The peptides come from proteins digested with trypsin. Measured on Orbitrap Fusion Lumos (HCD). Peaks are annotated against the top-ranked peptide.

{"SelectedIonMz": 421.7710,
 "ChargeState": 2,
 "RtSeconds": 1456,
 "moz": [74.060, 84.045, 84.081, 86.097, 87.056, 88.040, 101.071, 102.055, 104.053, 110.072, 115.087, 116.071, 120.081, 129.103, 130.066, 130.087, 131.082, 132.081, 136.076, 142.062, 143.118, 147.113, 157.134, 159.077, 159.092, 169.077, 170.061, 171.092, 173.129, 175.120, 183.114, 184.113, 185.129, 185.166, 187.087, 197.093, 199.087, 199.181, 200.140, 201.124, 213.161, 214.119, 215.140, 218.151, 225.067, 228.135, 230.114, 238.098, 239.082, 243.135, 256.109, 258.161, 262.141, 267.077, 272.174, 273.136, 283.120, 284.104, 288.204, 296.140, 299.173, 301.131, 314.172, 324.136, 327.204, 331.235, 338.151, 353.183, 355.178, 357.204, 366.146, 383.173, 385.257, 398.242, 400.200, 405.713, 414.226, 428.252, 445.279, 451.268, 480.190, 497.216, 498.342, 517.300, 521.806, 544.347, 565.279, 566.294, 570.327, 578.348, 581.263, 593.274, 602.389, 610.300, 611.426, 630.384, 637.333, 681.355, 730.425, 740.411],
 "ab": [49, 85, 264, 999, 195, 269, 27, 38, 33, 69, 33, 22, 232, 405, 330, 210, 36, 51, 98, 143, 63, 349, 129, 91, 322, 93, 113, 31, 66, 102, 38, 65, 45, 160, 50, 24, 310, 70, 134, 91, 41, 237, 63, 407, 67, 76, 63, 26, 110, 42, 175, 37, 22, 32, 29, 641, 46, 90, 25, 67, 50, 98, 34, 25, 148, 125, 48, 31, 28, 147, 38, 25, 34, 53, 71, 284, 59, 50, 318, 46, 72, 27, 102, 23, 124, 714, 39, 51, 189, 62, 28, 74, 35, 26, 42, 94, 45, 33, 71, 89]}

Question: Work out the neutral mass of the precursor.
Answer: 841.527 Da. Working: subtract the proton mass 1.00728 from the m/z, then multiply by 2.

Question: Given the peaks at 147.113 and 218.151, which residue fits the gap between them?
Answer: Observed 71.038, residue mass 71.037, matched to alanine (A).

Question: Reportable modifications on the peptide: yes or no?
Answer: None.

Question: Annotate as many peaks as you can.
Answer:
immonium E-18: 84.05
immonium K-17: 84.08
immonium L/I: 86.10
immonium E: 102.06
y1-18: 129.10
y1-17: 130.09
y1: 147.11
a2: 185.17
y2-18: 200.14
y2-17: 201.12
b2: 213.16
y2: 218.15
y5: 517.30
y6: 630.38

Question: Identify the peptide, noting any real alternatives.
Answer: LVLEAVAK, probability 0.85
Likely co-fragmented peptide: NWVNIAK, 2+, precursor 422.74. Ions: b2 301.13, y3 331.24, b3 400.20, y4 445.28, y5 544.35, y6 730.43